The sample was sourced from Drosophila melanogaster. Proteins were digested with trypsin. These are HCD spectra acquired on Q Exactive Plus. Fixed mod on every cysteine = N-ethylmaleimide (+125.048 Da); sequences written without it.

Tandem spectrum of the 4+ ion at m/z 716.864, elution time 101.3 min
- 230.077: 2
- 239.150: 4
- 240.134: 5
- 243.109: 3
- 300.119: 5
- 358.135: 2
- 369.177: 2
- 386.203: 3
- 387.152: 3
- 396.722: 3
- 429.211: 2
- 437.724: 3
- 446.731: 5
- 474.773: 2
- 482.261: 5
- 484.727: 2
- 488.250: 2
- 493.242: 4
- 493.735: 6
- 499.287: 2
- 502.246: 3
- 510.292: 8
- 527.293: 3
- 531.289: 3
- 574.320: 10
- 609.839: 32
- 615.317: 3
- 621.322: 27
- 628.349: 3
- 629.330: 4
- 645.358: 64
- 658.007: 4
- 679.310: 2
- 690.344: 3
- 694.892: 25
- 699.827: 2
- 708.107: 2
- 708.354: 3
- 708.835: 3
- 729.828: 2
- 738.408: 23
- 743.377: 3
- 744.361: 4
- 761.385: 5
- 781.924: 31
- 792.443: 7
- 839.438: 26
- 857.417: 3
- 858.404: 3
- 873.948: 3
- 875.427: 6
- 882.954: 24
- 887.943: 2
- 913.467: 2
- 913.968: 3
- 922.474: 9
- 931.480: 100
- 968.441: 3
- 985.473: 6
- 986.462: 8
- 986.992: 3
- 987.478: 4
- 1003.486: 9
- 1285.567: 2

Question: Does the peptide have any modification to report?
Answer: None to report.

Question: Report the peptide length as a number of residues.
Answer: A total of 27 residues.

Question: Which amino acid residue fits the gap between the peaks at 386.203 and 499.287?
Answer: A difference of 113.084 is observed; it matches leucine or isoleucine (L/I), residue mass 113.084.

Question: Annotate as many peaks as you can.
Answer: 527.293 -> y5 | 792.443 -> y8 | 396.722 -> y8^2 | 474.773 -> y9^2 | 510.292 -> y10^2 | 574.320 -> y11^2 | 609.839 -> y12^2 | 645.358 -> y13^2 | 694.892 -> y14^2 | 738.408 -> y15^2 | 781.924 -> y16^2 | 839.438 -> y17^2 | 882.954 -> y18^2 | 931.480 -> y19^2 | 621.322 -> y19^3 | 386.203 -> b3 | 499.287 -> b4 | 761.385 -> b6 | 875.427 -> b7 | 1003.486 -> b8 | 502.246 -> b8^2 | 873.948 -> y18-H2O^2 | 922.474 -> y19-H2O^2 | 986.992 -> y20-NH3^2 | 239.150 -> b2-H2O | 240.134 -> b2-NH3 | 369.177 -> b3-NH3 | 482.261 -> b4-NH3 | 628.349 -> b5-H2O | 629.330 -> b5-NH3 | 743.377 -> b6-H2O | 744.361 -> b6-NH3 | 857.417 -> b7-H2O | 858.404 -> b7-NH3 | 429.211 -> b7-H2O^2 | 985.473 -> b8-H2O | 986.462 -> b8-NH3 | 493.242 -> b8-H2O^2 | 493.735 -> b8-NH3^2 | 1285.567 -> b11-NH3 | 729.828 -> b13-H2O^2 | 230.077 -> internal DN | 243.109 -> internal NQ | 300.119 -> internal PSD | 358.135 -> internal DNQ | 387.152 -> internal PSDS | 531.289 -> internal PPAPAP

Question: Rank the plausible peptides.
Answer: QKELFDNQPSDSSVAAQARPPAPAPSR (prob. 0.99)

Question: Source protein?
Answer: Anillin (scra, Q9V4P1), residues 489 to 515.

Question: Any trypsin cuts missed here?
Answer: Missed after K2; count 1.

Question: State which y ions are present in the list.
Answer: y5, y8, y9, y10, y11, y12, y13, y14, y15, y16, y17, y18 and y19.

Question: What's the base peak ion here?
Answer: The ion at m/z 931.480 is y19^2, corresponding to the last 19 residues (PSDSSVAAQARPPAPAPSR), charge 2+.